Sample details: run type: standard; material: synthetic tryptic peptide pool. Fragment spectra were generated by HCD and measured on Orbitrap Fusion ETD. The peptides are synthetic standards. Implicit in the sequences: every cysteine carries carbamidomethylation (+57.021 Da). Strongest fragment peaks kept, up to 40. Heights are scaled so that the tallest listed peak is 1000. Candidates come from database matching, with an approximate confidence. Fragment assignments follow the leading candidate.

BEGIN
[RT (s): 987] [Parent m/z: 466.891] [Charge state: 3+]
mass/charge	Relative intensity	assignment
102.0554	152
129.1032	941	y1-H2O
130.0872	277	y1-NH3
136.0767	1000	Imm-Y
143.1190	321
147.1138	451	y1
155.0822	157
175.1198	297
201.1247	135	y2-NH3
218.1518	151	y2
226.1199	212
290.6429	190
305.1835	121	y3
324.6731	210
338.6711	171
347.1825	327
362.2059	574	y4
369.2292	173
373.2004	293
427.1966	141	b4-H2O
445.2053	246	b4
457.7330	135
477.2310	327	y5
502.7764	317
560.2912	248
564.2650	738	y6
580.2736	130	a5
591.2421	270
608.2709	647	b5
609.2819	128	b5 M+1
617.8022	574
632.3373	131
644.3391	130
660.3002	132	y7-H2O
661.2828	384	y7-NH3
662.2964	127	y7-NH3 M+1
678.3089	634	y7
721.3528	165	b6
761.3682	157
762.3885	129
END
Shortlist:
#1 SNKDYLNSDGSAK (99%)
Modifications: none
Bonds covered: 9 of 12
Order not shown by the fragments: S1-D4